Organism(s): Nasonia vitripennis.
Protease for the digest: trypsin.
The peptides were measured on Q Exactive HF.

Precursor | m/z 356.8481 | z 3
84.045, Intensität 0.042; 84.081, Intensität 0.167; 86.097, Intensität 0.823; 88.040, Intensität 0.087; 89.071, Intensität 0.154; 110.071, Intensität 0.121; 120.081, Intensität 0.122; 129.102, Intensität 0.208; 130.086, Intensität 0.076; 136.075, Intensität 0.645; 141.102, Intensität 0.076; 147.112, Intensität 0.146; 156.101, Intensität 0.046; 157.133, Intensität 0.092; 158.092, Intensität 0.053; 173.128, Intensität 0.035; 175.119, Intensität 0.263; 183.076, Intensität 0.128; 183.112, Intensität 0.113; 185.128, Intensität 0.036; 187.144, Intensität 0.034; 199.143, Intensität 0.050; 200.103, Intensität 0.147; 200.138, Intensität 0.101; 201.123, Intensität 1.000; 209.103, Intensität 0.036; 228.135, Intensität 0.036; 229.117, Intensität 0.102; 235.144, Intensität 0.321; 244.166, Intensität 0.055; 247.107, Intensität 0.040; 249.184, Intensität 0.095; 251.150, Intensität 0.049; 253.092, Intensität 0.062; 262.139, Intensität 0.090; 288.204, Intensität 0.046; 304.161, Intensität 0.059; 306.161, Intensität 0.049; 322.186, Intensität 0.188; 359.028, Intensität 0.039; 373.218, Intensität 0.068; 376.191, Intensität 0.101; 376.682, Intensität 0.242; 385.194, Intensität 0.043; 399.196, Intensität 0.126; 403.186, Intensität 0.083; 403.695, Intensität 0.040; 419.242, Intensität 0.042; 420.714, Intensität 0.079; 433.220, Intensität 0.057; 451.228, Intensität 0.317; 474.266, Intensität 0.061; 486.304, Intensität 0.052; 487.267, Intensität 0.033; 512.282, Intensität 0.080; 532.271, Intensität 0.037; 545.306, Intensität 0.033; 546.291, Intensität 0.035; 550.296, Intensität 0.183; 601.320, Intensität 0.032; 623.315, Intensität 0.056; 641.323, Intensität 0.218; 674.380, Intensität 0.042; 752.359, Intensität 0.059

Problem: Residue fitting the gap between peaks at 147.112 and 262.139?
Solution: Taking the difference yields 115.027, in agreement with aspartate (D), residue mass 115.027.

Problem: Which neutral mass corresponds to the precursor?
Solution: Taking the proton mass 1.00728 off the m/z and then multiplying by 3 gives 1067.522 Da.

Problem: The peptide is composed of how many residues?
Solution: Number of residues: 9.

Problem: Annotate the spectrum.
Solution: [(147.112, "y1"), (262.139, "y2"), (399.196, "y3"), (200.103, "y3 2+"), (512.282, "y4"), (641.323, "y5"), (385.194, "y6 2+"), (420.714, "y7 2+"), (229.117, "b2"), (129.102, "y1-H2O"), (130.086, "y1-NH3"), (623.315, "y5-H2O"), (752.359, "y6-NH3"), (376.191, "y6-H2O 2+"), (376.682, "y6-NH3 2+"), (88.040, "a1"), (201.123, "a2"), (157.133, "internal-LA-CO"), (185.128, "internal-LA"), (251.150, "internal-IH"), (253.092, "internal-HD"), (84.045, "immonium E-H2O"), (84.081, "immonium K-NH3"), (86.097, "immonium L/I"), (110.071, "immonium H")]

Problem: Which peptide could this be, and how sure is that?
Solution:
1. DLAQEIHDK	high

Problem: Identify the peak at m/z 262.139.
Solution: Peak m/z 262.139 -> y2: the last 2 residues (DK), charge 1+.

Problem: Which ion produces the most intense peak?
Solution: It is a2 at m/z 201.123: the first 2 residues (DL), charge 1+, minus CO.

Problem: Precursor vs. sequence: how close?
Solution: -2.1 ppm, based on a calculated m/z of 356.8489.